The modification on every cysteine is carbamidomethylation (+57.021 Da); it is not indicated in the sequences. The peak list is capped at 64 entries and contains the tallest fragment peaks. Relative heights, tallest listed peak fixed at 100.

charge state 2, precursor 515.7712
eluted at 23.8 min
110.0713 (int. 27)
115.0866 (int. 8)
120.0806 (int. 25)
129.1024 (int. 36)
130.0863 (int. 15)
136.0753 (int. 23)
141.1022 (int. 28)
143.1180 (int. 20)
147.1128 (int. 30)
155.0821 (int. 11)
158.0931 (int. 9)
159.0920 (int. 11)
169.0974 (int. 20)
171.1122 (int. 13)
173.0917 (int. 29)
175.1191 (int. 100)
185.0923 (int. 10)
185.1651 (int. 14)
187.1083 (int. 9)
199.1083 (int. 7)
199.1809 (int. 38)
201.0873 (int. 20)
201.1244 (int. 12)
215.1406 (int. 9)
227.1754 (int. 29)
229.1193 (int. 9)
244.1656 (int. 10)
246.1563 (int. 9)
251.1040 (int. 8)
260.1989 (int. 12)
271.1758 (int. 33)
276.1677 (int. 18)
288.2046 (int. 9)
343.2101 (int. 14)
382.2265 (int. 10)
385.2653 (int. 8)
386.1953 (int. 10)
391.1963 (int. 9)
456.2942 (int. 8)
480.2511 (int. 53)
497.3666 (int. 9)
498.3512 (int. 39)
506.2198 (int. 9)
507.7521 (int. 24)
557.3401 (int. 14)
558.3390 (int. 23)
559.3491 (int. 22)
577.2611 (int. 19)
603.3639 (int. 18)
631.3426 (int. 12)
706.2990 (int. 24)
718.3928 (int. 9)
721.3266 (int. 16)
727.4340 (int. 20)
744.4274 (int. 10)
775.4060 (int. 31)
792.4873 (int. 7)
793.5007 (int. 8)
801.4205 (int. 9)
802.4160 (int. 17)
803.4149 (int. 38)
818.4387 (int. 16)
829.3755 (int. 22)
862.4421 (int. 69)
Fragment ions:
m/z 175.1191: y1
m/z 246.1563: y2
m/z 343.2101: y3
m/z 456.2942: y4
m/z 603.3639: y5
m/z 718.3928: y6
m/z 775.4060: y7
m/z 862.4421: y8
m/z 480.2511: y9^2
m/z 169.0974: b2
m/z 158.0931: y1-NH3
m/z 141.1022: a2
m/z 120.0806: F immonium
Possible sequences:
1. APSGDFLPAR | very strong, 99%
Modified residues: none | Elemental formula: C46H71N13O14 | Mass error: +3.4 ppm | Cleavages seen: 9 of 9 | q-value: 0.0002
Likely interfering peptide: KILESVGIEADDTR (3+), giving y2 276.1677, y3 391.1963, y4 506.2198, y5 577.2611, y6 706.2990, b7 727.4340

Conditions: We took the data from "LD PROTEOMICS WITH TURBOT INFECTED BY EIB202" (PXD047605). The biological material was derived from Scophthalmus maximus. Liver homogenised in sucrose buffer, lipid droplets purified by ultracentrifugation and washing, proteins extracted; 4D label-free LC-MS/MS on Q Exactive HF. Proteins were subjected to digestion with trypsin. Fragment spectra were generated by HCD and measured on Q Exactive HF.